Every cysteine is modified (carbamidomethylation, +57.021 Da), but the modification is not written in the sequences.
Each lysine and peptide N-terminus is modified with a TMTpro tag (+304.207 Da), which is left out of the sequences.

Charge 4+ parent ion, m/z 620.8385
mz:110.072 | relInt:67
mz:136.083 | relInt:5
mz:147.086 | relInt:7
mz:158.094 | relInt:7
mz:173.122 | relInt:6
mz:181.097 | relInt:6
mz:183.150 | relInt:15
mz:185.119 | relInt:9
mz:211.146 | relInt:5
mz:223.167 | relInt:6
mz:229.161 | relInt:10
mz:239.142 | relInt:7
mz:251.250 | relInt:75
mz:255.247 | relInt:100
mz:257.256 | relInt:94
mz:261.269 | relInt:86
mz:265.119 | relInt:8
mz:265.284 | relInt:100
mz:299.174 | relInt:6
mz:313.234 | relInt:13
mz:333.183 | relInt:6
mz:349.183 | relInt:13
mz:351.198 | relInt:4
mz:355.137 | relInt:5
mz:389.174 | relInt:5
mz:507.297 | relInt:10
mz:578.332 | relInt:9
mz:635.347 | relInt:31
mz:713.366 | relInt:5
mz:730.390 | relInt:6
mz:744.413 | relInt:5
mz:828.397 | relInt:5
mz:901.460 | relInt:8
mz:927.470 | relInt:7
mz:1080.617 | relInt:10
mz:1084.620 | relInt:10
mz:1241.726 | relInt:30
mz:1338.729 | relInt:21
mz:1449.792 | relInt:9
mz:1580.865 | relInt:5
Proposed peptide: MAAGHELQPLAIVDQRPSSR
Probability: 90%
Chemical formula: C100[13C]7H179N31[15N]2O32S
Calculated mass: 2479.3290 Da
Precursor mass error: -1.7 ppm
Bonds covered: 7 of 19
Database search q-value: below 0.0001
Species: Cricetulus griseus
Labelled peaks: 110.07 -> imm. H; 635.35 -> b4; 1338.73 -> y12; 349.18 -> y3; 507.30 -> b2; 1449.79 -> y13-NH3; 578.33 -> b3; 901.46 -> b6; 927.47 -> y8-NH3; 158.09 -> y1-NH3; 730.39 -> y6; 828.40 -> y7-NH3; 713.37 -> y6-NH3

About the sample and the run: Organism(s): Cricetulus griseus. Sample details: run type: fraction series; strain: CHO-K1 GS; material: cells; extract: tryptic peptides, high pH reversed-phase fraction; fraction: fraction 3. Digestion: trypsin. The mass spectrometer used for acquisition was timsTOF Pro.